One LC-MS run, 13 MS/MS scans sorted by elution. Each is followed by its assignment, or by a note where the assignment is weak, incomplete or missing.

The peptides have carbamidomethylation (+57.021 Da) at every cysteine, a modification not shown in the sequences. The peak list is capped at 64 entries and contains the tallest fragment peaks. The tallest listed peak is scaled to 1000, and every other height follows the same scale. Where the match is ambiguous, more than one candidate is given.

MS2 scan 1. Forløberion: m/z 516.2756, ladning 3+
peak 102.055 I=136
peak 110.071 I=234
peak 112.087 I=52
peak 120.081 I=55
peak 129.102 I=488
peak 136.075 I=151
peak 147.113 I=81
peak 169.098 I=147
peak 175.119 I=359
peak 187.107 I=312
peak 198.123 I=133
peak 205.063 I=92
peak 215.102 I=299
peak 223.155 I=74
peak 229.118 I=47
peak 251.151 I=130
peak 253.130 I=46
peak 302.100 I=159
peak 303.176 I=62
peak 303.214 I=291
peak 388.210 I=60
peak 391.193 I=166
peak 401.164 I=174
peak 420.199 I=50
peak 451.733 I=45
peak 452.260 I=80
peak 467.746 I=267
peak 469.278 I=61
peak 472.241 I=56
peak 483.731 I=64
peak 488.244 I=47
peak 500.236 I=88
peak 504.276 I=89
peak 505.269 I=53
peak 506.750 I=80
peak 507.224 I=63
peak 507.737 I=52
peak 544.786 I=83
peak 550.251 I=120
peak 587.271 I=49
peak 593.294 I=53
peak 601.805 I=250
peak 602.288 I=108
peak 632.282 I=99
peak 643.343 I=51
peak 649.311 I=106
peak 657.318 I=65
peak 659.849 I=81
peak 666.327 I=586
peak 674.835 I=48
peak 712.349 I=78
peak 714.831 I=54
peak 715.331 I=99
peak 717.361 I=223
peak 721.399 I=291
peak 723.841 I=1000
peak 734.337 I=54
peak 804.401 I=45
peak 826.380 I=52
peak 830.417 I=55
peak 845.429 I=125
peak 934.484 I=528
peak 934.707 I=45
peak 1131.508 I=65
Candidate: IN[Deamidated]GEVVPGHQPDKR (70%)
Fragment ions:
ion	m/z
imm. E	102.055
imm. H	110.071
imm. R-NH3	112.087
y1	175.119
b2	229.118
int. N[Deamidated]GE	302.100
y2	303.214
int. N[Deamidated]GEV	401.164
int. PGHQ	420.199
y8^2+	467.746
int. PGHQPD	632.282
y12^2+	659.849
y13^2+	717.361
y8	934.484

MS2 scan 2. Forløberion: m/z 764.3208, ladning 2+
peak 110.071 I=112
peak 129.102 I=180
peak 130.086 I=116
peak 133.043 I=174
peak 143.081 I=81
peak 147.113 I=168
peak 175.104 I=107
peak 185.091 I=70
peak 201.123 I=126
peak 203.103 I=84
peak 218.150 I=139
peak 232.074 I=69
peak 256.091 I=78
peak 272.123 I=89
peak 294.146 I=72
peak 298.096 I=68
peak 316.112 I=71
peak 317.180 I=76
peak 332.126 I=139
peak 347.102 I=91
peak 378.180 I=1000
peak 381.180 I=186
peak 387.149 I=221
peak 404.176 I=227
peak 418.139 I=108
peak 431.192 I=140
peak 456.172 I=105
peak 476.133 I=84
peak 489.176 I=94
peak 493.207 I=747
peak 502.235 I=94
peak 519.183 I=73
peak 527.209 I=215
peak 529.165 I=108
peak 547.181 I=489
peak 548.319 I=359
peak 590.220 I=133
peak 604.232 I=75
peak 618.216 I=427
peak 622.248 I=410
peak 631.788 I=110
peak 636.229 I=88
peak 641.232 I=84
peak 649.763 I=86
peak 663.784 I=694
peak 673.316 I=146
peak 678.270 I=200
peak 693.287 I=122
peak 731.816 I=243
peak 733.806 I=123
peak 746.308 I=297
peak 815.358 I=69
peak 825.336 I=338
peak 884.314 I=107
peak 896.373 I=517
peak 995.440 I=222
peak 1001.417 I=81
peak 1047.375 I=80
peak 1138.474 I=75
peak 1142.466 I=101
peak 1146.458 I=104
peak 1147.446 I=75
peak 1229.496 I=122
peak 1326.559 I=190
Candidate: DICHDAGDYVSM[Oxidation]K isolated at M+1 (90%)
Chemical formula: C62H95N17O24S2
Intensity explained: 18%
Backbone bonds with an ion: 10 of 12
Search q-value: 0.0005
Residues the ladder does not order: D1-I2, G7-D8
Fragment ions:
ion	m/z
imm. H	110.071
y1-H2O	129.102
y1-NH3	130.086
imm. C(cam)	133.043
y1	147.113
a2	201.123
y2	294.146
y3-CH4SO	317.180
y3	381.180
b5	641.232
y11^2+	649.763
parent-CH4SO^2+	731.816
y7	815.358
b8	884.314
y9	1001.417
b9	1047.375
y10	1138.474
b10	1146.458

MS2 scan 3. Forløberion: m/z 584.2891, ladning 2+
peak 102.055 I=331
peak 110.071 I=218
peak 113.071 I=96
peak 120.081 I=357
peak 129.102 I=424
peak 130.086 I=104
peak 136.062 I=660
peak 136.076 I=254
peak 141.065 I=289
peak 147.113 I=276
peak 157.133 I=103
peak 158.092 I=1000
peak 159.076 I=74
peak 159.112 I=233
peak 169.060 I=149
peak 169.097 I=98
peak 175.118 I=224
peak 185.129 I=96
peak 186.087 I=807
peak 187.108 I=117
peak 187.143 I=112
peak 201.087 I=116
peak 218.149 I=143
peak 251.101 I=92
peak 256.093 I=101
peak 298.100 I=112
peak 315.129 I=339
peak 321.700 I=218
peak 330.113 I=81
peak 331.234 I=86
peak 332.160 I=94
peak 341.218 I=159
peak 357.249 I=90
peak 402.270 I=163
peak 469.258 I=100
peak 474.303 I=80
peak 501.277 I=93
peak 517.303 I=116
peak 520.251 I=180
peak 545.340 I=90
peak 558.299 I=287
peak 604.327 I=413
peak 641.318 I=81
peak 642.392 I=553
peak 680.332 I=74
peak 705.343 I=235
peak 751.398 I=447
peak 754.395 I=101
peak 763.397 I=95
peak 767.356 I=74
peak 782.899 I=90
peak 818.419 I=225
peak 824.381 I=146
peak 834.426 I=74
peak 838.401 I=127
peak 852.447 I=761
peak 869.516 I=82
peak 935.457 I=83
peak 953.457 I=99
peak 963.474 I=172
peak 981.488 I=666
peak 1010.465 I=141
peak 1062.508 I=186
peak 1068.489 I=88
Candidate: NAETFSDALAK isolated at M+1 (99%)
Chemical formula: C50H79N13O19
Intensity explained: 53%
Backbone bonds with an ion: 9 of 10
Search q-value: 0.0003
Residues the ladder does not order: N1-A2
Fragment ions:
ion	m/z
imm. E	102.055
imm. F	120.081
y1-H2O	129.102
y1-NH3	130.086
y1	147.113
int. AL-CO	157.133
a2	158.092
b2-NH3	169.060
int. AL	185.129
b2	186.087
int. AE	201.087
y2	218.149
b3-NH3	298.100
b3	315.129
y3	331.234
y4	402.270
y5	517.303
y6	604.327
y7	751.398
y8-H2O	834.426
y8	852.447
y9-H2O	963.474
y9	981.488

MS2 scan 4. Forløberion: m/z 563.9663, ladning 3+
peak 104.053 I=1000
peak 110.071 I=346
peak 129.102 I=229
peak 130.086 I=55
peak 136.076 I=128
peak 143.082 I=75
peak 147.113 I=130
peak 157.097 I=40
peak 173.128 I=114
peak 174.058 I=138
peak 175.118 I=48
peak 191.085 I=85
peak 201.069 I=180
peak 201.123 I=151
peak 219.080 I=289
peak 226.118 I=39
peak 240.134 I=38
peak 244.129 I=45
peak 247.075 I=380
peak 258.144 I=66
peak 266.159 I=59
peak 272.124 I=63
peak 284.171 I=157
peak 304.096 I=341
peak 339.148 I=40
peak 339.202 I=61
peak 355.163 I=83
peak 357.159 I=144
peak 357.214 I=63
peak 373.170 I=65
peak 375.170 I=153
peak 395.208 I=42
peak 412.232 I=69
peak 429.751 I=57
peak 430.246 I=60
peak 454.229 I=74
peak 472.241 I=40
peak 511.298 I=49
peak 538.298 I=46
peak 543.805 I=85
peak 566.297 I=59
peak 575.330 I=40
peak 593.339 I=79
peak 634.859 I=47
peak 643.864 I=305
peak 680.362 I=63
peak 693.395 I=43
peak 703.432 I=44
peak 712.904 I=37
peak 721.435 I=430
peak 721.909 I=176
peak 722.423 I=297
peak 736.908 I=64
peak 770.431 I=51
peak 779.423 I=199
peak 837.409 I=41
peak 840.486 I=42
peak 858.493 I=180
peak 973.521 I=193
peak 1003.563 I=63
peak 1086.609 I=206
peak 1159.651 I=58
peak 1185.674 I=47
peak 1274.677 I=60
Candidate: MDGVTVIDHPLVQHK isolated at M+1 (99%)
Chemical formula: C74H121N21O22S
Intensity explained: 72%
Backbone bonds with an ion: 13 of 14
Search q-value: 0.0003
Residues the ladder does not order: P10-L11
Fragment ions:
ion	m/z
imm. M	104.053
imm. H	110.071
y1-H2O	129.102
y1-NH3	130.086
y1	147.113
int. GV	157.097
int. VT-CO	173.128
int. VT	201.123
a2	219.080
int. GVT-H2O	240.134
b2	247.075
int. GVT	258.144
y2-H2O	266.159
int. DGV	272.124
y2	284.171
b3	304.096
int. GVTV	357.214
int. DGVT	373.170
y3-NH3	395.208
y3	412.232
y7^2+	429.751
y4	511.298
y9^2+	543.805
int. PLVQH	575.330
y10^2+	593.339
y11-H2O^2+	634.859
y11^2+	643.864
y12^2+	693.395
y13-H2O^2+	712.904
y6	721.435
y13^2+	721.909
y14^2+	779.423
y7	858.493
y8	973.521
y9	1086.609
y10	1185.674

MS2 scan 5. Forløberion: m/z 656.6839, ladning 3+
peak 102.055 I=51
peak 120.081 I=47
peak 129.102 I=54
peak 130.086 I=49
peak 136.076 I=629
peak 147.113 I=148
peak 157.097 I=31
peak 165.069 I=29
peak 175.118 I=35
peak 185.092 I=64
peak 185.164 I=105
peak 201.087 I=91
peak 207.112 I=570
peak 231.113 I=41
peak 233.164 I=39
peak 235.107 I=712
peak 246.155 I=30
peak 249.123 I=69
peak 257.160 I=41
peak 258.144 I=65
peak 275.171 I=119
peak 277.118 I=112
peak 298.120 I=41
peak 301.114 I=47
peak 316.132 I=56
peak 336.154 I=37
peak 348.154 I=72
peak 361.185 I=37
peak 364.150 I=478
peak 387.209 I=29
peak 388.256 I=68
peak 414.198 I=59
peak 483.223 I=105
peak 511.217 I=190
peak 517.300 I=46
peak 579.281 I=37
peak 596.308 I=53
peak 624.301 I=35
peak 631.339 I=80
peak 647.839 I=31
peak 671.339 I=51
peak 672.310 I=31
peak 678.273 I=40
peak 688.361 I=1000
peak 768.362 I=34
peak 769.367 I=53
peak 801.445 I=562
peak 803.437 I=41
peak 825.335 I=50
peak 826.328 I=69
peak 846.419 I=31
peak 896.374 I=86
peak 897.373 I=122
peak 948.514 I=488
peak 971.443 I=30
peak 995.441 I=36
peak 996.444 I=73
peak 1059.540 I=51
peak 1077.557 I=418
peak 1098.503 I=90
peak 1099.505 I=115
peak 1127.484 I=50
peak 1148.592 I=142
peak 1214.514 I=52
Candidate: unidentified

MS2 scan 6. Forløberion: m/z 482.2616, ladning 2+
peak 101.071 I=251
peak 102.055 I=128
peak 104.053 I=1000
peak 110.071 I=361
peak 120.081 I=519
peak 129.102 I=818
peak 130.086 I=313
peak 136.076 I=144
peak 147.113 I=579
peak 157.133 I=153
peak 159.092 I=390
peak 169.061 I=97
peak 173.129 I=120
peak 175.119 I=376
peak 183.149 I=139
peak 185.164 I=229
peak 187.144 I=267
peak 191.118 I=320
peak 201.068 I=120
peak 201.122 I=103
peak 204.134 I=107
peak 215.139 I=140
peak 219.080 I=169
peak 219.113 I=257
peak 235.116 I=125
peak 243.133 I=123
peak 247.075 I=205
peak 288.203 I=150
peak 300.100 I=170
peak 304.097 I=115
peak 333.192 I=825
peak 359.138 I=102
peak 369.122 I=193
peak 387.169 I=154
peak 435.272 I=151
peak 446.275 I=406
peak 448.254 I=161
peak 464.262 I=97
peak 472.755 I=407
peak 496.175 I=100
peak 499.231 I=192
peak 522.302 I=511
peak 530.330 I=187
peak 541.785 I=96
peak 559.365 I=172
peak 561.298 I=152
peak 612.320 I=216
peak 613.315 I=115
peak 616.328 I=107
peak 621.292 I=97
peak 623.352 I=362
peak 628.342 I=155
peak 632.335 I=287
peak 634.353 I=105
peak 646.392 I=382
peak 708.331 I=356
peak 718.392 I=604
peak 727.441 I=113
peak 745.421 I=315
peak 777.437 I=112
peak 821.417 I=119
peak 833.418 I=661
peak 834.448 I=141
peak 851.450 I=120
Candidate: QGMSLIWK isolated at M+1 (99%)
Chemical formula: C44H71N11O11S
Intensity explained: 40%
Backbone bonds with an ion: 7 of 7
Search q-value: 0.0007
Residues the ladder does not order: none
Fragment ions:
ion	m/z
a1	101.071
imm. M	104.053
y1-H2O	129.102
y1-NH3	130.086
y1	147.113
imm. W	159.092
b2-NH3	169.061
b3-NH3	300.100
y2	333.192
y3	446.275
parent-H2O^2+	472.755
b5-H2O	499.231
y4	559.365
b6-H2O	612.320
y5	646.392
y6	777.437
y7	834.448

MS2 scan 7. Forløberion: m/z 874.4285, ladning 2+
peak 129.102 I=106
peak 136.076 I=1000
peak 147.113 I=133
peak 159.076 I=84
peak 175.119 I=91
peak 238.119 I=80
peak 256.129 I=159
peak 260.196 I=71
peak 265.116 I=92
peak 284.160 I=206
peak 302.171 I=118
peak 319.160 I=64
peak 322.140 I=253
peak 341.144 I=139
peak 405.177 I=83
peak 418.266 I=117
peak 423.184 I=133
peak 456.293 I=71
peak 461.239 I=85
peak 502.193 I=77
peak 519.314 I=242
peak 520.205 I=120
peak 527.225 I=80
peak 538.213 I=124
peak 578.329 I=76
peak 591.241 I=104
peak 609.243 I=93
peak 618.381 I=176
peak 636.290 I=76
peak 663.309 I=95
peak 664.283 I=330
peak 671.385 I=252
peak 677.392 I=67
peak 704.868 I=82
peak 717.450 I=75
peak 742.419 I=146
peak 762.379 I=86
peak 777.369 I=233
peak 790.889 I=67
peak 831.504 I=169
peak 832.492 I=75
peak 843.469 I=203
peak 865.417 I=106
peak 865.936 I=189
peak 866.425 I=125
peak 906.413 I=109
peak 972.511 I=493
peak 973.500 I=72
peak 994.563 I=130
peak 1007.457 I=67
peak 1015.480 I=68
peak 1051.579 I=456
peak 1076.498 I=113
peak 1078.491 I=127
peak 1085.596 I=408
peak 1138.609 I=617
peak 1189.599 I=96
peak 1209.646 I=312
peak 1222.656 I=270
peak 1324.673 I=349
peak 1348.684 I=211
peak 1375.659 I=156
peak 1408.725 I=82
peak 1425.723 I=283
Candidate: TGYTDASGYNVVTSALK isolated at M+1 (99%)
Chemical formula: C76H119N19O28
Intensity explained: 47%
Backbone bonds with an ion: 13 of 16
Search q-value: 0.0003
Residues the ladder does not order: T1-G2, Y9-N10, S14-A15
Fragment ions:
ion	m/z
y1-H2O	129.102
imm. Y	136.076
y1	147.113
b2	159.076
y2	260.196
int. YT	265.116
b3	322.140
b4-H2O	405.177
y4	418.266
b4	423.184
y5	519.314
b5-H2O	520.205
b5	538.213
b6-H2O	591.241
y6	618.381
y7	717.450
parent-NH3^2+	865.417
y9	994.563
y10	1051.579
y11	1138.609
y12	1209.646
y13	1324.673
y14	1425.723

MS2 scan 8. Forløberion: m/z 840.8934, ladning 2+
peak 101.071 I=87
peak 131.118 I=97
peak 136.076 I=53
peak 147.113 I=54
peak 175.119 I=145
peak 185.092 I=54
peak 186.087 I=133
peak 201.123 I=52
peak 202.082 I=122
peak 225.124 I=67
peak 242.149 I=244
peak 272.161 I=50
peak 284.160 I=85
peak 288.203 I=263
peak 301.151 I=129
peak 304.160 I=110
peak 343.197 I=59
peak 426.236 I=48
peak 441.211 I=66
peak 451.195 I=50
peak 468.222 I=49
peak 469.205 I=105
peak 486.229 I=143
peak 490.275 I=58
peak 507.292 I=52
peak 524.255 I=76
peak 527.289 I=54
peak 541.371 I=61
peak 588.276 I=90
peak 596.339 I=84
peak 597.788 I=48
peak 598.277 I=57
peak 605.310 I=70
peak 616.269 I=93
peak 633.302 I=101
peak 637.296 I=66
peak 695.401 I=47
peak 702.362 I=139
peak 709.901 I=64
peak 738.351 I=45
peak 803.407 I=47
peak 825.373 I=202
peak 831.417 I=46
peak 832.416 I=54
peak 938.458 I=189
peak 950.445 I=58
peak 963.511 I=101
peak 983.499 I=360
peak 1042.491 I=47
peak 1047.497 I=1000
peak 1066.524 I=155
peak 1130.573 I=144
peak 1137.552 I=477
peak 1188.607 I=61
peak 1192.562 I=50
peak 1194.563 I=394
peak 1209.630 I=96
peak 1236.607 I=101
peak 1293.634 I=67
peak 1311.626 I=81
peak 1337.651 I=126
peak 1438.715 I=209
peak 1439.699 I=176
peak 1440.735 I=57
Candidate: GQSNVFPM[Oxidation]TPDLAMR isolated at M+1 (99%)
Chemical formula: C71H114N20O23S2
Intensity explained: 46%
Backbone bonds with an ion: 10 of 14
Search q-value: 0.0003
Residues the ladder does not order: G1-Q2, S3-N4, L12-M14
Fragment ions:
ion	m/z
imm. Q	101.071
y1	175.119
b2	186.087
int. SNV	301.151
b5-H2O	468.222
b5-NH3	469.205
b5	486.229
y4	490.275
y9^2+	524.255
y5-NH3	588.276
y10^2+	597.788
y5	605.310
b6-NH3	616.269
b6	633.302
y6	702.362
y7	803.407
y8	950.445
y9-CH4SO	983.499
y9	1047.497
y10-CH4SO	1130.573
y10	1194.563
y11	1293.634

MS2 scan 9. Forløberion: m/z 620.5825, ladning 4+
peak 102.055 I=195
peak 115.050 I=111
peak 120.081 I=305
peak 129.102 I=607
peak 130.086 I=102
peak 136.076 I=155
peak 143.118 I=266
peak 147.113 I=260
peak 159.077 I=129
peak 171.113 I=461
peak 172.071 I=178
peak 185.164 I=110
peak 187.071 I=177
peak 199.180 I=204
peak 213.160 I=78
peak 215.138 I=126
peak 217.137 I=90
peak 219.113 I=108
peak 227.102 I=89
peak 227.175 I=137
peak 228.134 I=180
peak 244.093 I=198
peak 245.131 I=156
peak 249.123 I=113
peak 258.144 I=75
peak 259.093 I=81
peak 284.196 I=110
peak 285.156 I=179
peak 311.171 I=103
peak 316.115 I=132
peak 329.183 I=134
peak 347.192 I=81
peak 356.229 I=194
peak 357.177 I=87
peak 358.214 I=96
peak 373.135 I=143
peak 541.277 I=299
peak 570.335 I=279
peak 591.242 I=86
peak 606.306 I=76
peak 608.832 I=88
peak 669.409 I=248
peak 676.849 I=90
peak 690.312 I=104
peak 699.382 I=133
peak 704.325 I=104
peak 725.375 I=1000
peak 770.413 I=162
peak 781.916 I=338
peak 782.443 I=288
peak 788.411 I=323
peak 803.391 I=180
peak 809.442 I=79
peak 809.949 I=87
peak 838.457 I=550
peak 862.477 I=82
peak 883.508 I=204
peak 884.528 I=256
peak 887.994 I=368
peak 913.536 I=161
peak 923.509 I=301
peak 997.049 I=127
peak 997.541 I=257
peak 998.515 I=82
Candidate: LGGEEFAVILPHVDREGAAAVAEK isolated at M+1 (99%)
Chemical formula: C110H176N30O35
Intensity explained: 61%
Backbone bonds with an ion: 12 of 23
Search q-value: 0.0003
Residues the ladder does not order: L1-G2, H12-V21, A22-E23
Fragment ions:
ion	m/z
imm. E	102.055
int. GG	115.050
imm. F	120.081
y1-H2O	129.102
y1-NH3	130.086
a2	143.118
y1	147.113
int. GE-CO	159.077
b2	171.113
int. VI-CO	185.164
int. GE	187.071
int. IL-CO	199.180
int. VI	213.160
int. FA	219.113
int. IL	227.175
b3	228.134
int. GGE	244.093
y2-H2O	258.144
int. EE	259.093
int. AVI	284.196
int. GEE	316.115
y3-H2O	329.183
y3	347.192
b4	357.177
int. GGEE	373.135
y13^2+	676.849
b7	704.325
y14^2+	725.375
y15^2+	781.916
b8	803.391
y16^2+	838.457
y17^2+	887.994
y18^2+	923.509
y19^2+	997.049

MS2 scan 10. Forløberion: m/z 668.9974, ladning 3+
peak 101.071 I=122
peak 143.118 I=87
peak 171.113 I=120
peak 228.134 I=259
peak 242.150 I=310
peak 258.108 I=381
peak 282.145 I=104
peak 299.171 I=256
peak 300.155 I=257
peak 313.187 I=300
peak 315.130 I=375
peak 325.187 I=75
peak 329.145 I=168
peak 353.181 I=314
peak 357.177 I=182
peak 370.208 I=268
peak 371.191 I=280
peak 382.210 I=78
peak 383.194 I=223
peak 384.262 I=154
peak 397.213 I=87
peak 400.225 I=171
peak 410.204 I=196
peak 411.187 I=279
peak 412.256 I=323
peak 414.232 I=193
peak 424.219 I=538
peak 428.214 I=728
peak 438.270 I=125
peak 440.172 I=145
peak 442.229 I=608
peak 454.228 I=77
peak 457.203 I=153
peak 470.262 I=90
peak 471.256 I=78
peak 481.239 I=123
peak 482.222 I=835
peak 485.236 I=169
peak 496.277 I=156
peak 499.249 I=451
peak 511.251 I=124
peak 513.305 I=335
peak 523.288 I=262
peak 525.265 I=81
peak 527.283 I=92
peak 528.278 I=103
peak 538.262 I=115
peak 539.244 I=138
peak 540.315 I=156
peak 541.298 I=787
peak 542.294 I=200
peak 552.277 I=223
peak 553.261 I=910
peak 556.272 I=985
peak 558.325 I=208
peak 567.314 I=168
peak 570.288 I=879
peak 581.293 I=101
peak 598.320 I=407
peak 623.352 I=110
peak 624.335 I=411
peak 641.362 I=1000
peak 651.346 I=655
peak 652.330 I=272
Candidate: LETEVTDLEEQADALTAR isolated at M+1 (60%)
Fragment ions:
ion	m/z
imm. Q	101.071
y5-H2O	513.305
y10^2+	552.277

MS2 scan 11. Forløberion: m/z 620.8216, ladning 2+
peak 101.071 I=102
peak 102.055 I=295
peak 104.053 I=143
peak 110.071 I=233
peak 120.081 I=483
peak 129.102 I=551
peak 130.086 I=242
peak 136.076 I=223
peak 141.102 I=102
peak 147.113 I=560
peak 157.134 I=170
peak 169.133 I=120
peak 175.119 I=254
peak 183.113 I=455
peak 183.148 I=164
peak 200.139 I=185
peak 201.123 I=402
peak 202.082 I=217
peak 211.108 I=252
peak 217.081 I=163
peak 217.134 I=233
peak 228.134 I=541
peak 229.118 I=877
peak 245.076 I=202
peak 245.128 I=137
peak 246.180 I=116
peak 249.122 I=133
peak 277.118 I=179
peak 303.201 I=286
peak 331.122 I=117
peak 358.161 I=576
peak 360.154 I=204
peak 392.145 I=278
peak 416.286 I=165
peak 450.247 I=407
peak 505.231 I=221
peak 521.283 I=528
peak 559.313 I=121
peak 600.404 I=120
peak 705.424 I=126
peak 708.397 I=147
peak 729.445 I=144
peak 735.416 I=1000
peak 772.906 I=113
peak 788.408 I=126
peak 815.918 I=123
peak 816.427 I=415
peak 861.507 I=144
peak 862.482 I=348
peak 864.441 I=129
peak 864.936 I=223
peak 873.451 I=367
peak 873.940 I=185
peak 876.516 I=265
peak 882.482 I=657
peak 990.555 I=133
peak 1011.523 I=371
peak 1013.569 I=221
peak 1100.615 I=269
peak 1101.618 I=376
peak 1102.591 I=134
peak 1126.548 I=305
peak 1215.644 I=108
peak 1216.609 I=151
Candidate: LDEFLTAFAGR isolated at M+1 (99%)
Chemical formula: C57H86N14O17
Intensity explained: 40%
Backbone bonds with an ion: 7 of 10
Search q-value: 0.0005
Residues the ladder does not order: L5-T6, F8-G10
Fragment ions:
ion	m/z
imm. E	102.055
imm. F	120.081
y1	175.119
a2	201.123
b2-H2O	211.108
b2	229.118
b3	358.161
int. DEF	392.145
y4	450.247
b4	505.231
y5	521.283
y7	735.416
y8	882.482
y9	1011.523
y10	1126.548

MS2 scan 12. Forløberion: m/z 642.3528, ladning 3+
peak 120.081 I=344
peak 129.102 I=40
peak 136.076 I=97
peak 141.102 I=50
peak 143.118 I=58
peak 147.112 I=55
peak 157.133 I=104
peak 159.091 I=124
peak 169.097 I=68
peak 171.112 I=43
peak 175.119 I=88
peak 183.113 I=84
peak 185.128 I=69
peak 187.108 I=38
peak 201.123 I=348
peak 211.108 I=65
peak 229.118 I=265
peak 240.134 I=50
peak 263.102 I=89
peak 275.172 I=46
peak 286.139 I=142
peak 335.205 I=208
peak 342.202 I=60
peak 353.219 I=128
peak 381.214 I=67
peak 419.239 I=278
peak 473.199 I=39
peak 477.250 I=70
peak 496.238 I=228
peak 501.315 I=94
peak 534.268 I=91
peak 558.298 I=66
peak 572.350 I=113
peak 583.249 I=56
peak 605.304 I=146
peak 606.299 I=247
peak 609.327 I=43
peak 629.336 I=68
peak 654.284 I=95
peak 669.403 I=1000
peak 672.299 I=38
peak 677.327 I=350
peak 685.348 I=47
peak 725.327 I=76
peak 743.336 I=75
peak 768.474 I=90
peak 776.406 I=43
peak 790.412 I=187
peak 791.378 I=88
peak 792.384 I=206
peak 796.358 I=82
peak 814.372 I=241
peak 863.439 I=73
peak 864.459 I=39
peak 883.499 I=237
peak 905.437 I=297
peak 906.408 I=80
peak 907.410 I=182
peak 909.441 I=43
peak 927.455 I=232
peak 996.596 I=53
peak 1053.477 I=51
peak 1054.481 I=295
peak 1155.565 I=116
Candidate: EPYGPGAAALIDVPAALAAR isolated at M+2 (99%)
Chemical formula: C87H139N23O26
Intensity explained: 37%
Backbone bonds with an ion: 10 of 19
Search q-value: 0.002
Residues the ladder does not order: E1-A7, A16-A19
Fragment ions:
ion	m/z
imm. Y	136.076
y1	175.119
int. PAA	240.134
y7^2+	335.205
int. LID	342.202
int. PAAL	353.219
y5	501.315
y6	572.350
b6-H2O	583.249
b7-H2O	654.284
y7	669.403
b7	672.299
b8-H2O	725.327
b8	743.336
y8	768.474
b9-H2O	796.358
b9	814.372
y9	883.499
b10-H2O	909.441
b10	927.455
b12	1155.565

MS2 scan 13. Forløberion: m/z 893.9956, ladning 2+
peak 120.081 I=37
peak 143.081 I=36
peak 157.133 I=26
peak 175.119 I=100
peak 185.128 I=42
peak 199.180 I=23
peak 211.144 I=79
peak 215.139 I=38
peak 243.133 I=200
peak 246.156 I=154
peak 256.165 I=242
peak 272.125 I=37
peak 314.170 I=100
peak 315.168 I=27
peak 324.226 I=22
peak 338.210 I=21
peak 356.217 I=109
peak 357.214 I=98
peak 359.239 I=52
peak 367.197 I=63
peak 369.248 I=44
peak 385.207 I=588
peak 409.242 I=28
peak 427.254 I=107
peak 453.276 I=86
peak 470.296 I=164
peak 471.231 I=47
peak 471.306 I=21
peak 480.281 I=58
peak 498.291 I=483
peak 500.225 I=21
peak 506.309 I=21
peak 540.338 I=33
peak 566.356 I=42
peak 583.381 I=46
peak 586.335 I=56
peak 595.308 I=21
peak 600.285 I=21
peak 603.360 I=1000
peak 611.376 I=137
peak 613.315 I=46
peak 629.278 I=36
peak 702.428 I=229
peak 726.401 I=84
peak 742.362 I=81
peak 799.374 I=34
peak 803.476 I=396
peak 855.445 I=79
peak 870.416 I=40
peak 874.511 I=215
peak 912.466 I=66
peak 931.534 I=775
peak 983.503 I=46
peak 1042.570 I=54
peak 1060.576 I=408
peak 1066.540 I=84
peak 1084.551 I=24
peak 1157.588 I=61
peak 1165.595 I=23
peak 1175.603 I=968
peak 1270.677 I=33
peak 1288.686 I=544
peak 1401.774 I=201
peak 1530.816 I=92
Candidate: AAIELLDEGATVPFIAR isolated at M+1 (99%)
Chemical formula: C81H132N20O25
Intensity explained: 91%
Backbone bonds with an ion: 15 of 16
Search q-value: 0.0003
Residues the ladder does not order: none
Fragment ions:
ion	m/z
imm. F	120.081
b2	143.081
int. AI-CO	157.133
y1	175.119
int. AI	185.128
int. IE-CO	215.139
int. IE	243.133
y2	246.156
b3	256.165
int. AIE	314.170
int. IEL-H2O	338.210
int. IEL	356.217
a4	357.214
y3	359.239
b4-H2O	367.197
b4	385.207
int. AIEL	427.254
a5	470.296
b5-H2O	480.281
b5	498.291
y4	506.309
a6	583.381
y5-NH3	586.335
y5	603.360
b6	611.376
y6	702.428
b7	726.401
y7	803.476
b8	855.445
y8	874.511
b9	912.466
y9	931.534
b10	983.503
y10-H2O	1042.570
y10	1060.576
b11-H2O	1066.540
b11	1084.551
y11-H2O	1157.588
y11	1175.603
y12-H2O	1270.677
y12	1288.686
y13	1401.774
y14	1530.816

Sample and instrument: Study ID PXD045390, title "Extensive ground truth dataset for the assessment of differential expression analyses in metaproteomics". The peptides come from proteins digested with trypsin. Instrument: Orbitrap Exploris 480; fragmentation: HCD.